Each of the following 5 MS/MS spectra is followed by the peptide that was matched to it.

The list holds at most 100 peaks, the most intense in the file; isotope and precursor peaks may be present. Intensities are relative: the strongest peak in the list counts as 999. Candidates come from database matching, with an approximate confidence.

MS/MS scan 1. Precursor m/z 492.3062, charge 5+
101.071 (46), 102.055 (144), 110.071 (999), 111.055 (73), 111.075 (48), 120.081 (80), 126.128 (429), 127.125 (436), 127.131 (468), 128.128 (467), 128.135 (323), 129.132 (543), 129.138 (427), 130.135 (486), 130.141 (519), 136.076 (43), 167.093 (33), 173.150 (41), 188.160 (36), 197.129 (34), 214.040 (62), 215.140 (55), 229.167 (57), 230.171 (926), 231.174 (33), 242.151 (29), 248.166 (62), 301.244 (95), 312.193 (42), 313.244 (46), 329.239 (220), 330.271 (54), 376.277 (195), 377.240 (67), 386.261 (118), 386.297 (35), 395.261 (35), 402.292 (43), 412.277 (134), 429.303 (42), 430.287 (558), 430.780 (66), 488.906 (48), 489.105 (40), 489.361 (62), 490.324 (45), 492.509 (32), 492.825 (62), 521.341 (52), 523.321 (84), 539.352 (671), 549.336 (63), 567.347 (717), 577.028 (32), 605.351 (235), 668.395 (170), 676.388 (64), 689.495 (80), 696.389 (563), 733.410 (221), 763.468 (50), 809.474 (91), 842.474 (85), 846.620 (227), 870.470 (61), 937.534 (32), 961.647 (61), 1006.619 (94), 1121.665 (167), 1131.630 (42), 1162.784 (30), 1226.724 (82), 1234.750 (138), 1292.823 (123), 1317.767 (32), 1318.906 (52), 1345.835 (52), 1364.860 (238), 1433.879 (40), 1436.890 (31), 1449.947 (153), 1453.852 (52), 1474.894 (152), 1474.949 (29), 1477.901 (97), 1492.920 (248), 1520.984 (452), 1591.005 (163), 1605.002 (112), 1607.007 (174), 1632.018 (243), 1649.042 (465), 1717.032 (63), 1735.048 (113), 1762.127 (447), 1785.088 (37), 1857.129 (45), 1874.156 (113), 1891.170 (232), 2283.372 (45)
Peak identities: imm. H at 110.071, cleaved tag at 230.171, b(3) at 567.347, a(3) at 539.352, b(4) at 696.389, b(2) at 430.287, reporter at 129.132, reporter at 130.141, reporter at 130.135, reporter at 127.131, reporter at 128.128, y(8) at 1649.042, y(7) at 1520.984, y(9) at 1762.127, reporter at 127.125, reporter at 126.128, reporter at 129.138, reporter at 128.135, y(8)-NH3 at 1632.018, y(10) at 1891.170, y(3) at 846.620, b(1) at 329.239, y(1) at 376.277, a(4) at 668.395, y(6) at 1449.947, imm. E at 102.055, b(2)-H2O at 412.277, y(10)-NH3 at 1874.156, a(1) at 301.244, b(5) at 809.474, b(3)-H2O at 549.336, y(2) at 489.361, y(4) at 961.647, y(5) at 1318.906, imm. H isotope at 111.075, prec-NH3^5+ at 488.906, imm. Q at 101.071, a(2) at 402.292, prec-NH3^5+ isotope at 489.105, cleaved tag isotope at 231.174, b(6) at 937.534, LQ internal at 242.151
Call: (+229.16)-VTHELQAMK(+229.16)DK(+229.16)IK(+229.16)
Confidence: 0.99

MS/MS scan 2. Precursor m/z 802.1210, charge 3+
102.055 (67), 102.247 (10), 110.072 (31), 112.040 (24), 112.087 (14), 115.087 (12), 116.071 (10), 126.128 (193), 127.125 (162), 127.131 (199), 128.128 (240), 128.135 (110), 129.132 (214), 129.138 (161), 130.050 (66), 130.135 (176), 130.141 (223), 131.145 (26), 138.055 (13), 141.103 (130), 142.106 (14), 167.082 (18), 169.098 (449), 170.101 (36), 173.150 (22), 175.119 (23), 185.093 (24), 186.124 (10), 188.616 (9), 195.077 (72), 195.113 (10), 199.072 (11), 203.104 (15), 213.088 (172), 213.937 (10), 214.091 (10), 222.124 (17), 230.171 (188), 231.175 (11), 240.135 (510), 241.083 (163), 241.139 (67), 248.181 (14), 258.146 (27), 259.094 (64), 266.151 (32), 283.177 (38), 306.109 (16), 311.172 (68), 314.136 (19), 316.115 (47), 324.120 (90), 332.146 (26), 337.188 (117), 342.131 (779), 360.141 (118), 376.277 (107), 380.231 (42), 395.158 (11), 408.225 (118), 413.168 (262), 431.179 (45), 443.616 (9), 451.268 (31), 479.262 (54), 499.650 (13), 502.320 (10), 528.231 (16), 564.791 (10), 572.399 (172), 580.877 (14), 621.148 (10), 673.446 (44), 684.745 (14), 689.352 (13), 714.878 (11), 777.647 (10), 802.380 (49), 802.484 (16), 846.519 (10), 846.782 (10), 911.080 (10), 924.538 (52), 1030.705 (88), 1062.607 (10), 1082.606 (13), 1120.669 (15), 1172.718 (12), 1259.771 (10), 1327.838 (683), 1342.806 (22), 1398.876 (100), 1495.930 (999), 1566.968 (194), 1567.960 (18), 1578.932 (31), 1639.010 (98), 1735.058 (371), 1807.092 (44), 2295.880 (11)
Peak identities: y(10) at 1495.930, b(3)-H2O at 342.131, y(8) at 1327.838, APA internal at 240.135, AP internal at 169.098, y(13) at 1735.058, b(4)-H2O at 413.168, reporter at 128.128, reporter at 130.141, reporter at 129.132, reporter at 127.131, y(11) at 1566.968, reporter at 126.128, cleaved tag at 230.171, reporter at 130.135, y(3) at 572.399, b(2)-H2O at 241.083, reporter at 127.125, reporter at 129.138, AP-CO internal at 141.103, PAAPA internal at 408.225, b(3) at 360.141, PAAP internal at 337.188, reporter at 128.135, y(1) at 376.277, y(9) at 1398.876, y(5) at 1030.705, APAA internal at 311.172, a(1) at 102.055, APA internal isotope at 241.139, b(2) at 259.094, PAAPAA internal at 479.262, b(4) at 431.179, y(4) at 673.446, AP internal isotope at 170.101, PAP internal at 266.151, reporter at 131.145, a(3) at 332.146, y(11) isotope at 1567.960, b(5) at 528.231, AP-CO internal isotope at 142.106, cleaved tag isotope at 231.175
Call: (+42.01)-SETAPAAPAAPAPAEK(+229.16)TPVK(+229.16)
Confidence: 0.99

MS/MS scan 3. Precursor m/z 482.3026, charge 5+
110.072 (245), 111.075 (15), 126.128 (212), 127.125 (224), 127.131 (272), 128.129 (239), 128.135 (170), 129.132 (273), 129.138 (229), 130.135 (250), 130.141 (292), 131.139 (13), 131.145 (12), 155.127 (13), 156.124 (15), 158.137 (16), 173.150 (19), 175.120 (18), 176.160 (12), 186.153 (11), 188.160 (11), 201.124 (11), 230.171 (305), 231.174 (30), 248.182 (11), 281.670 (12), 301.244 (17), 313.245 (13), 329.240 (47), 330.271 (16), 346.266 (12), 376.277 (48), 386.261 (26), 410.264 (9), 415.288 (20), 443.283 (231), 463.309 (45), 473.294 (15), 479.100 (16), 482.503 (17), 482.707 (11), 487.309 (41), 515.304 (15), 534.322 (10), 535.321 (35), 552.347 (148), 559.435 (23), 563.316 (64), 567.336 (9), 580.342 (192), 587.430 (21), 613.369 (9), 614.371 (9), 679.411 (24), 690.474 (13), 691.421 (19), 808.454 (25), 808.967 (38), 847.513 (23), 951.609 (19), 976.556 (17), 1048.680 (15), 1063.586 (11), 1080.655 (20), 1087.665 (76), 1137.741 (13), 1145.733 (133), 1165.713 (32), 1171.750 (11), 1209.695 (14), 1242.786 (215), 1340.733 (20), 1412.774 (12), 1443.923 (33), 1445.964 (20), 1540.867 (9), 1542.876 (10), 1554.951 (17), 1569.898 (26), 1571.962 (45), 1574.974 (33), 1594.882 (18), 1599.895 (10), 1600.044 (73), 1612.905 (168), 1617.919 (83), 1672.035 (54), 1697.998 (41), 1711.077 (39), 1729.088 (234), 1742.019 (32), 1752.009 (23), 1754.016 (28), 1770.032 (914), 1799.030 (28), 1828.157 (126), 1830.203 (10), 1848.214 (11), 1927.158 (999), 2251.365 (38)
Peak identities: cleaved tag at 230.171, reporter at 130.141, reporter at 129.132, reporter at 127.131, reporter at 130.135, imm. H at 110.072, reporter at 128.129, y(9) at 1729.088, b(2) at 443.283, reporter at 129.138, reporter at 127.125, y(7) at 1242.786, reporter at 126.128, b(3) at 580.342, reporter at 128.135, a(3) at 552.347, y(6) at 1145.733, y(10) at 1828.157, y(8) at 1600.044, b(3)-NH3 at 563.316, y(1) at 376.277, b(1) at 329.240, y(2) at 463.309, EK(+229.16) internal at 487.309, y(9)-H2O at 1711.077, b(6) at 1165.713, cleaved tag isotope at 231.174, b(5) at 808.454, b(4) at 679.411, a(2) at 415.288, y(4) at 691.421, a(1) at 301.244, y(5) at 1048.680, imm. H isotope at 111.075, reporter at 131.139, reporter at 131.145, b(3)-H2O^2+ at 281.670
Call: (+229.16)-VNHVEK(+229.16)PPK(+229.16)VESK(+229.16)
Confidence: 0.99

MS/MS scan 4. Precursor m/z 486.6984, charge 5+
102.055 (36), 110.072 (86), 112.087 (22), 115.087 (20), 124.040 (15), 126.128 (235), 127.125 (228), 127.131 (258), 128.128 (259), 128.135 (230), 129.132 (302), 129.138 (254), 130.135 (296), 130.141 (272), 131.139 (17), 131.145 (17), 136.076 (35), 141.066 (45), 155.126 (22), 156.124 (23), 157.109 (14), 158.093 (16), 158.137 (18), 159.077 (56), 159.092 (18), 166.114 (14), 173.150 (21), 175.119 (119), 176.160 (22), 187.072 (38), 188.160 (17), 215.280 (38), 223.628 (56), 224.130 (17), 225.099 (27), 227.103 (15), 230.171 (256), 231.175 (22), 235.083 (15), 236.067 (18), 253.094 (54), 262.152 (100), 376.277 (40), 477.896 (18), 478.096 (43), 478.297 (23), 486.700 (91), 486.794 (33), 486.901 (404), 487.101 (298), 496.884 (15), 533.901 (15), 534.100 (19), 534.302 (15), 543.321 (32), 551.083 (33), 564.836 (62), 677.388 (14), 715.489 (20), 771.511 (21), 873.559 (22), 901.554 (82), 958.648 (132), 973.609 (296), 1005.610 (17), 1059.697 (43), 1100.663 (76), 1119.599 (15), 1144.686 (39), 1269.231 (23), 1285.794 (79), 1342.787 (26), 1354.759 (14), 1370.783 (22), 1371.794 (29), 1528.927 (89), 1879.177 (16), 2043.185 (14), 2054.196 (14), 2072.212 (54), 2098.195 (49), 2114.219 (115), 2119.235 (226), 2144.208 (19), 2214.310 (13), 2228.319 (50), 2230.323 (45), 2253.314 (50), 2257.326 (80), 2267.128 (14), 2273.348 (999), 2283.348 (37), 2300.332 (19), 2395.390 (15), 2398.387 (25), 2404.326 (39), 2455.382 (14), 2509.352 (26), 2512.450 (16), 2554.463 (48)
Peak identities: reporter at 129.132, reporter at 130.135, reporter at 130.141, reporter at 128.128, reporter at 127.131, cleaved tag at 230.171, reporter at 129.138, reporter at 126.128, reporter at 128.135, reporter at 127.125, y(4) at 958.648, prec^5+ at 486.700, y(9) at 1528.927, b(4) at 901.554, y(7) at 1285.794, y(5) at 1059.697, y(1) at 376.277, b(6) at 1144.686, imm. E at 102.055, b(8) isotope at 1371.794, a(8) at 1342.787, imm. R-NH3 at 112.087, a(4) at 873.559, cleaved tag isotope at 231.175, b(8) at 1370.783, b(2) at 715.489, reporter at 131.139, reporter at 131.145, b(12) at 2054.196, b(8)-NH3^2+ at 677.388
Call: (+229.16)-QK(+229.16)GESRPETPK(+229.16)QK(+229.16)
Confidence: 0.90

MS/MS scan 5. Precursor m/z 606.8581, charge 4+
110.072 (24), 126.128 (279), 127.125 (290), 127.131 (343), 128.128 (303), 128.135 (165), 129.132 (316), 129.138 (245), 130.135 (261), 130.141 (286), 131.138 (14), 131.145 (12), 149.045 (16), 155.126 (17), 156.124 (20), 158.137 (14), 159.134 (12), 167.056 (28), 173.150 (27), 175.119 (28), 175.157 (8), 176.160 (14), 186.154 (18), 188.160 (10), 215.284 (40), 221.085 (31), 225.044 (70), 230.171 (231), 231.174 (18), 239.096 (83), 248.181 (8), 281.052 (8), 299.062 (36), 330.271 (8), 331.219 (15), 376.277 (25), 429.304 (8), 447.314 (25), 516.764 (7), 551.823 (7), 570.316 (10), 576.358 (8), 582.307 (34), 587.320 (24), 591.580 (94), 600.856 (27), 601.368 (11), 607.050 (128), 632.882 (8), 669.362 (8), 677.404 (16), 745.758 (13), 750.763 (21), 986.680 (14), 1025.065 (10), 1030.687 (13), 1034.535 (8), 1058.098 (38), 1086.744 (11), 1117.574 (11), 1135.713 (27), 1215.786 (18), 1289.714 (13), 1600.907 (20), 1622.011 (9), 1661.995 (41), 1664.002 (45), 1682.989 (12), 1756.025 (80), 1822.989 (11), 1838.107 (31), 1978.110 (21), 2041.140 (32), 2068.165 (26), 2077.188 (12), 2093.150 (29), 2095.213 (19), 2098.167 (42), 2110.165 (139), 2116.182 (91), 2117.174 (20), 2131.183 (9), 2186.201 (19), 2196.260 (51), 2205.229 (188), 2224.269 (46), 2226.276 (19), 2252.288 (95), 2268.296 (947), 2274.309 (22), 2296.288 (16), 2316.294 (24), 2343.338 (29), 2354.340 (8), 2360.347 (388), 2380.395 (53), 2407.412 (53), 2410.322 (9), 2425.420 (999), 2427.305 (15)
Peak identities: reporter at 127.131, reporter at 129.132, reporter at 128.128, reporter at 127.125, reporter at 130.141, reporter at 126.128, reporter at 130.135, reporter at 129.138, cleaved tag at 230.171, reporter at 128.135, y(6) at 1135.713, y(2) at 447.314, y(1) at 376.277, b(11) at 1978.110, cleaved tag isotope at 231.174, y(4) at 677.404, b(1) at 331.219, reporter at 131.138, b(7) at 1289.714, reporter at 131.145, y(12)-NH3 at 2077.188, b(3)-H2O at 570.316, y(8) at 1622.011, y(7)^2+ at 632.882, y(2)-H2O at 429.304, y(3) at 576.358
Call: (+229.16)-TQETNK(+229.16)ETK(+229.16)TEAK(+229.16)
Confidence: 0.90

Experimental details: Origin (species): Homo sapiens. Digestion of the proteins employed trypsin. The instrument used was Q Exactive HF-X. Fragment m/z values are singly charged equivalents where a charge could be assigned, and as recorded otherwise.